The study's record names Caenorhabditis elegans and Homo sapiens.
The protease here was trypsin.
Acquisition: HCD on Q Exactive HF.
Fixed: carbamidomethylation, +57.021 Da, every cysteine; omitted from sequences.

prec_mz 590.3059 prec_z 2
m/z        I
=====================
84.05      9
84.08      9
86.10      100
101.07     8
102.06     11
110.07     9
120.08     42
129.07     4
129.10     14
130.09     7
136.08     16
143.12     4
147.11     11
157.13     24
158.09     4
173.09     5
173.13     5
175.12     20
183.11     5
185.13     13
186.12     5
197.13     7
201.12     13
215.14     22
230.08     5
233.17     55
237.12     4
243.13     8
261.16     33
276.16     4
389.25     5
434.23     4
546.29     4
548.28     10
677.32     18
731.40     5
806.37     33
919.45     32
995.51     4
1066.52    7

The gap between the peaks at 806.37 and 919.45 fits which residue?
A difference of 113.08 is observed; it matches leucine or isoleucine (L/I), residue mass 113.08.

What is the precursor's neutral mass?
Take the m/z, subtract 1.00728, multiply what remains by 2, and you get 1178.597 Da.

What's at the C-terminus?
R = arginine.

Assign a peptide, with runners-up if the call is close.
1. LFIEENATSR, confident

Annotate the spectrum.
{"Imm-E-H2O": 84.05, "Imm-L/I": 86.10, "Imm-E": 102.06, "Imm-F": 120.08, "y1-NH3": 158.09, "int. AT": 173.09, "y1": 175.12, "int. IE-CO": 215.14, "a2": 233.17, "int. IE": 243.13, "b2": 261.16, "y4": 434.23, "y5": 548.28, "y6": 677.32, "y7": 806.37, "y8": 919.45, "y9": 1066.52}